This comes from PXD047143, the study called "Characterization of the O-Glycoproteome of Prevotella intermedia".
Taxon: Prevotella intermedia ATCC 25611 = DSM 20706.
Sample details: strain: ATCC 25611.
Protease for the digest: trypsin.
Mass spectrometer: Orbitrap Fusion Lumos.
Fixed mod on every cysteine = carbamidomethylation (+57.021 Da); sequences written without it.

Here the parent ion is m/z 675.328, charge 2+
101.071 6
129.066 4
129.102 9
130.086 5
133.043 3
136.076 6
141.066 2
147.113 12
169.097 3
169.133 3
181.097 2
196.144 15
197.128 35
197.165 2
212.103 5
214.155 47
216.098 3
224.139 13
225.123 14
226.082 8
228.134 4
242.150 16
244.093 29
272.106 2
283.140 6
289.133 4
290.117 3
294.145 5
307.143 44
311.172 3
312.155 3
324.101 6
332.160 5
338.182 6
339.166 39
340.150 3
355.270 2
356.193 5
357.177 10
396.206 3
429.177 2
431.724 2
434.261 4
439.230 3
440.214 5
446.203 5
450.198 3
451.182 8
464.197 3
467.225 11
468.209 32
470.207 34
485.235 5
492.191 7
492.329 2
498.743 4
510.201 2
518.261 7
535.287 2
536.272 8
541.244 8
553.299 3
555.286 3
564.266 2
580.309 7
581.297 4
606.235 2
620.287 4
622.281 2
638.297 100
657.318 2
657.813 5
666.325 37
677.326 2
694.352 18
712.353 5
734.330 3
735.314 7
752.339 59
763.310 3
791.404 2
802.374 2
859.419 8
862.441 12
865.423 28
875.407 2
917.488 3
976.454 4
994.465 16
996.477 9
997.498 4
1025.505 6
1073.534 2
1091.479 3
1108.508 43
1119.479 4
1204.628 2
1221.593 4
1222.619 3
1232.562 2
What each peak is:
147.113	y1 +K
307.143	y2 +C
470.207	y3 +Y
541.244	y4 +A
638.297	y5 +P
752.339	y6 +N
865.423	y7 +I
994.465	y8 +E
1108.508	y9 +N
1221.593	y10 +L
242.150	b2 +QL
356.193	b3 +N
485.235	b4 +E
129.102	y1-H2O
130.086	y1-NH3
289.133	y2-H2O
290.117	y2-NH3
735.314	y6-NH3
976.454	y8-H2O
1091.479	y9-NH3
224.139	b2-H2O
225.123	b2-NH3
338.182	b3-H2O
339.166	b3-NH3
467.225	b4-H2O
468.209	b4-NH3
580.309	b5-H2O
581.297	b5-NH3
694.352	b6-H2O
791.404	b7-H2O
862.441	b8-H2O
1025.505	b9-H2O
101.071	a1
214.155	a2
666.325	prec-H2O++
169.097	internal-PA
212.103	internal-NP
216.098	internal-NE-CO
226.082	internal-NE-H2O
228.134	internal-LN
244.093	internal-NE
283.140	internal-NPA
324.101	internal-YC
332.160	internal-PAY
357.177	internal-LNE
446.203	internal-NPAY
492.191	internal-PAYC
133.043	Imm-C(cam)
136.076	Imm-Y
Best match: QLNEINPAYCK, 0.99
Modified residues: only the fixed ones
Monoisotopic mass: 1348.6445 Da
Explained intensity: 78%
Residues the ladder does not order: none